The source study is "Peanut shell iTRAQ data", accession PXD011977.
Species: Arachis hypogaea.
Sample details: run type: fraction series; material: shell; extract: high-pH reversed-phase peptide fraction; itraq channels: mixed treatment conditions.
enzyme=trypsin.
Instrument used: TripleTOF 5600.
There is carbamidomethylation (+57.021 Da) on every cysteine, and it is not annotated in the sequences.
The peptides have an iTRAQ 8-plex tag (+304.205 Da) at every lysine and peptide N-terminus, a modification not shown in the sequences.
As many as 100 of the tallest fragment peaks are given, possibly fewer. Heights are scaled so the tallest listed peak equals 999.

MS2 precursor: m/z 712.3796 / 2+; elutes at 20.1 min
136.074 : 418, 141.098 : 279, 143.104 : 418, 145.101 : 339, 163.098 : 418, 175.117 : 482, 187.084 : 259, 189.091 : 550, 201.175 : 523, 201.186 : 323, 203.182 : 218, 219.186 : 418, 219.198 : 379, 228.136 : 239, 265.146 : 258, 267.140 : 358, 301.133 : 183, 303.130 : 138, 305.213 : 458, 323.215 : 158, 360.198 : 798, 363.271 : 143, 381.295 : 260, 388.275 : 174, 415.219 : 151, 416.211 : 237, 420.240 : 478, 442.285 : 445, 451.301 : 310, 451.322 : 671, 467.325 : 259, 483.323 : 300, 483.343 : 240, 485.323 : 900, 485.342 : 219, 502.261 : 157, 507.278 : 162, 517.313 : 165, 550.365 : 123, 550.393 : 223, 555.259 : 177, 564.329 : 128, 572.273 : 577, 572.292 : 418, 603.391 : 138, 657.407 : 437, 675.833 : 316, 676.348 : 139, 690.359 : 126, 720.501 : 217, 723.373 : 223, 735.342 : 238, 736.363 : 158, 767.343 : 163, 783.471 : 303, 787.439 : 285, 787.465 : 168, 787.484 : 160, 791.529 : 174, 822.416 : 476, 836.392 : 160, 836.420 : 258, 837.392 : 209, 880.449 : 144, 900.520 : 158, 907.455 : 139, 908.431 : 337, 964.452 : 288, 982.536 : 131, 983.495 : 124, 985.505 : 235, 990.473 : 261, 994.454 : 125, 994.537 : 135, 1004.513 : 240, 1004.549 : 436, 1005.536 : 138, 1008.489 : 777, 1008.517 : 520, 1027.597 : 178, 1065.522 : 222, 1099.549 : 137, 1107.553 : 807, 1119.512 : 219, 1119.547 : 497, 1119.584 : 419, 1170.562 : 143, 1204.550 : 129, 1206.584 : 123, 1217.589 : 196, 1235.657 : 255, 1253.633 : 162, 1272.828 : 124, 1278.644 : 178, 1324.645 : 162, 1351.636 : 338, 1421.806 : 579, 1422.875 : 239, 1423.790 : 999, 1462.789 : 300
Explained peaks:
| m/z | ion |
|---|---|
| 175.117 | y1 |
| 305.213 | intact tag |
| 420.240 | b1 |
| 657.407 | y6 |
| 767.343 | b4 |
| 880.449 | b5 |
| 1004.513 | y9 |
| 1065.522 | b7 |
Possible peptides:
* DTMN(+0.98)INALAR (0.50)
Measured neutral mass: 1422.745 Da